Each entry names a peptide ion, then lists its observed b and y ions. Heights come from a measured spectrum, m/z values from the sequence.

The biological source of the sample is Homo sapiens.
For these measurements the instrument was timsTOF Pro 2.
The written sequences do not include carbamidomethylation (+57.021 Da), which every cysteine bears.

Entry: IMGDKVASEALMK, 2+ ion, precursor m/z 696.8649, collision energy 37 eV
> picco 245.132: 27 b2
> picco 278.153: 34 y2
> picco 391.237: 29 y3
> picco 417.180: 12 b4
> picco 462.274: 14 y4
> picco 545.275: 67 b5
> picco 591.317: 28 y5
> picco 644.344: 24 b6
> picco 678.349: 29 y6
> picco 715.381: 65 b7
> picco 749.386: 57 y7
> picco 802.413: 11 b8
> picco 848.455: 42 y8
> picco 976.550: 43 y9
> picco 1002.492: 45 b10
> picco 1091.577: 25 y10
> picco 1115.577: 53 b11
> picco 1148.598: 100 y11

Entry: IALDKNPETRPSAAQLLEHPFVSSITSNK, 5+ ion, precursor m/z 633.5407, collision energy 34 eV
> picco 298.213: 35 b3
> picco 348.188: 87 y3
> picco 413.239: 31 b4
> picco 449.235: 13 y4
> picco 540.290: 94 y10^2
> picco 562.320: 35 y5
> picco 618.341: 64 b11^2
> picco 649.352: 87 y6
> picco 655.377: 30 b6
> picco 673.341: 65 y12^2
> picco 729.883: 62 y13^2
> picco 732.894: 100 b14^2
> picco 736.384: 84 y7
> picco 835.452: 57 y8
> picco 974.529: 52 b18^2
> picco 1079.573: 14 y10
> picco 1571.843: 14 y14

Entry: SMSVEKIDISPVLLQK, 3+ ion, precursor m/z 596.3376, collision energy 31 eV
> picco 275.171: 10 y2
> picco 306.112: 23 b3
> picco 349.234: 22 y6^2
> picco 388.255: 39 y3
> picco 405.180: 11 b4
> picco 501.340: 27 y4
> picco 534.223: 47 b5
> picco 594.302: 31 b11^2
> picco 600.408: 100 y5
> picco 627.395: 47 y11^2
> picco 697.461: 51 y6
> picco 784.493: 19 y7
> picco 784.967: 42 y14^2
> picco 890.429: 62 b8
> picco 897.577: 23 y8
> picco 1012.604: 10 y9
> picco 1090.545: 25 b10
> picco 1125.688: 53 y10

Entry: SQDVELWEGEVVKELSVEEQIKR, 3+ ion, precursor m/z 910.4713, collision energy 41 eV
> picco 331.125: 51 b3
> picco 430.193: 76 b4
> picco 544.357: 21 y4
> picco 559.236: 56 b5
> picco 729.420: 20 y12^2
> picco 802.442: 10 y6
> picco 814.894: 70 b14^2
> picco 901.510: 43 y7
> picco 936.507: 64 y16^2
> picco 988.542: 78 y8
> picco 1029.547: 12 y17^2
> picco 1086.089: 43 y18^2
> picco 1101.626: 11 y9
> picco 1150.610: 26 y19^2
> picco 1173.506: 10 b10
> picco 1257.658: 100 y21^2

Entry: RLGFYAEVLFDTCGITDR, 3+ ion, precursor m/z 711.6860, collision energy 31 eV
> picco 391.194: 15 y3
> picco 468.751: 21 b8^2
> picco 504.278: 56 y4
> picco 561.299: 15 y5
> picco 599.282: 15 y10^2
> picco 637.346: 15 b5
> picco 721.330: 33 y6
> picco 822.377: 100 y7
> picco 837.425: 97 b7
> picco 936.494: 68 b8
> picco 937.404: 15 y8
> picco 1049.578: 15 b9
> picco 1084.473: 20 y9
> picco 1196.646: 67 b10
> picco 1197.557: 15 y10

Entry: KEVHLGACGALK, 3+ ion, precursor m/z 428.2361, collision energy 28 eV
> picco 258.145: 23 b2
> picco 310.165: 11 y6^2
> picco 331.234: 32 y3
> picco 332.692: 29 b6^2
> picco 357.213: 41 b3
> picco 368.211: 73 b7^2
> picco 388.255: 25 y4
> picco 395.218: 52 y8^2
> picco 463.747: 100 y9^2
> picco 494.272: 11 b4
> picco 513.282: 55 y10^2
> picco 548.286: 55 y5
> picco 577.803: 27 y11^2
> picco 607.356: 49 b5
> picco 619.323: 35 y6
> picco 664.378: 51 b6
> picco 676.345: 58 y7
> picco 789.429: 25 y8

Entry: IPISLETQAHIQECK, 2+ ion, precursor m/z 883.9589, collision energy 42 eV
> picco 307.143: 26 y2
> picco 324.228: 36 b3
> picco 411.260: 86 b4
> picco 436.186: 78 y3
> picco 524.344: 16 b5
> picco 564.245: 100 y4
> picco 653.387: 52 b6
> picco 677.329: 36 y5
> picco 814.388: 51 y6
> picco 885.425: 82 y7
> picco 1013.483: 73 y8
> picco 1090.589: 16 b10
> picco 1114.531: 39 y9
> picco 1203.673: 14 b11
> picco 1243.574: 27 y10
> picco 1331.732: 14 b12
> picco 1443.690: 31 y12
> picco 1460.774: 13 b13
> picco 1556.774: 69 y13

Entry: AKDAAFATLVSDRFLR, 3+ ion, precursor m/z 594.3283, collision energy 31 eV
> picco 315.166: 41 b3
> picco 386.203: 49 b4
> picco 397.219: 43 y6^2
> picco 435.271: 26 y3
> picco 446.754: 53 y7^2
> picco 553.819: 9 y9^2
> picco 589.338: 44 y10^2
> picco 591.373: 8 y4
> picco 604.309: 14 b6
> picco 662.872: 44 y11^2
> picco 675.346: 28 b7
> picco 698.391: 61 y12^2
> picco 706.399: 28 y5
> picco 733.909: 27 y13^2
> picco 776.394: 16 b8
> picco 791.423: 100 y14^2
> picco 793.432: 18 y6
> picco 803.933: 16 b15^2
> picco 855.470: 8 y15^2
> picco 988.546: 19 b10
> picco 1177.669: 21 y10
> picco 1395.774: 21 y12

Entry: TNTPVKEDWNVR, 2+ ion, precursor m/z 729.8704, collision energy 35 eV
> picco 274.187: 98 y2
> picco 317.146: 87 b3
> picco 513.267: 49 b5
> picco 574.310: 43 y4
> picco 689.337: 100 y5
> picco 770.404: 64 b7
> picco 818.379: 94 y6
> picco 885.431: 83 b8
> picco 946.474: 26 y7
> picco 1142.595: 64 y9
> picco 1243.643: 62 y10